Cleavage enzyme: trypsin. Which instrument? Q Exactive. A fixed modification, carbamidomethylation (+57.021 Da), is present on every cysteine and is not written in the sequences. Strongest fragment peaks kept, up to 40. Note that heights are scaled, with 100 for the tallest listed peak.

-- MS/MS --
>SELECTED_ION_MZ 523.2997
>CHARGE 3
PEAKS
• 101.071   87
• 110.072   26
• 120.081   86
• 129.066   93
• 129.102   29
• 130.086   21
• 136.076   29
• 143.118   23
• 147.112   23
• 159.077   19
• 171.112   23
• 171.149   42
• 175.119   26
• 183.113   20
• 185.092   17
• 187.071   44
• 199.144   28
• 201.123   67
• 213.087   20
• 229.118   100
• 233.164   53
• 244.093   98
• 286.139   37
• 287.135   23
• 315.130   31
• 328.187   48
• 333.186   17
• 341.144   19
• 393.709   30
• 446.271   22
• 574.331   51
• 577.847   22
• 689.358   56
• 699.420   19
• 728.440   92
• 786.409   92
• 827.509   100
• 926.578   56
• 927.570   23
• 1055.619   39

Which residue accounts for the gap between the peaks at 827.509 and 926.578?
Observed difference: 99.069. Matching residue: valine (V). Residue mass: 99.068.

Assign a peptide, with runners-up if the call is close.
GADAVVEVVGSRPALK
Estimated confidence: secure

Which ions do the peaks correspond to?
y1 (147.112), y7 (728.440), y8 (827.509), y9 (926.578), y10 (1055.619), y11++ (577.847), b2 (129.066), b3 (244.093), b4 (315.130), y1-H2O (129.102), y1-NH3 (130.086), a2 (101.071), a4 (287.135), DAV internal (286.139), VVE internal (328.187)

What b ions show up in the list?
b2, b3 and b4.

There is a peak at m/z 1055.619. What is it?
The ion y10 accounts for m/z 1055.619: the last 10 residues (EVVGSRPALK), charge 1+.